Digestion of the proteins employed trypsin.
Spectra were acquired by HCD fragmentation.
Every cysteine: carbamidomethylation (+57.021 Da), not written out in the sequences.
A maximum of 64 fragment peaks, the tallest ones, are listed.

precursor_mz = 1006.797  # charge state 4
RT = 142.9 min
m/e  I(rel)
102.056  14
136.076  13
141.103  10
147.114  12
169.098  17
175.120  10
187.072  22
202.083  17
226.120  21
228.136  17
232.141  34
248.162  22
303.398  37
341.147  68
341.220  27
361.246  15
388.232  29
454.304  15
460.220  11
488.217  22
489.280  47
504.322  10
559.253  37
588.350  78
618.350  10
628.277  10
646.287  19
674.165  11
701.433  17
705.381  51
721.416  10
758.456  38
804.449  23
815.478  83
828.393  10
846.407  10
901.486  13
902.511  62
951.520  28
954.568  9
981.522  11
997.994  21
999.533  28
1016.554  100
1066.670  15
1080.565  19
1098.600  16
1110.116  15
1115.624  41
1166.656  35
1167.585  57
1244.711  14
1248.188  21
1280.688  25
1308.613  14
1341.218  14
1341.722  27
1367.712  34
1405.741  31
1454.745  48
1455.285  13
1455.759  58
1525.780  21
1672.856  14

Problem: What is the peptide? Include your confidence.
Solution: INLLLDKGSPFLELSALAGHELYGEEVVNSGGIVTGVGR (99%)

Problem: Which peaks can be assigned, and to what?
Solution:
1016.554  y11
815.478  y9
588.350  y6
902.511  y10
1455.759  y15-NH3
489.280  y5
1115.624  y12
758.456  y8
1166.656  b22^2
232.141  y2
1405.741  b26^2
388.232  y4
999.533  y11-NH3
1341.722  b25^2+i
341.220  b3
187.072  int(GE)
1248.188  b23^2
701.433  y7
228.136  b2
202.083  int(NS)
1098.600  y12-NH3
1110.116  b21^2
454.304  b4
1341.218  b25^2
102.056  imm(E)
136.076  imm(Y)
1455.285  b27^2
175.120  y1
954.568  b9

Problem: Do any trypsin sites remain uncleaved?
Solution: Missed sites: 1, after K7.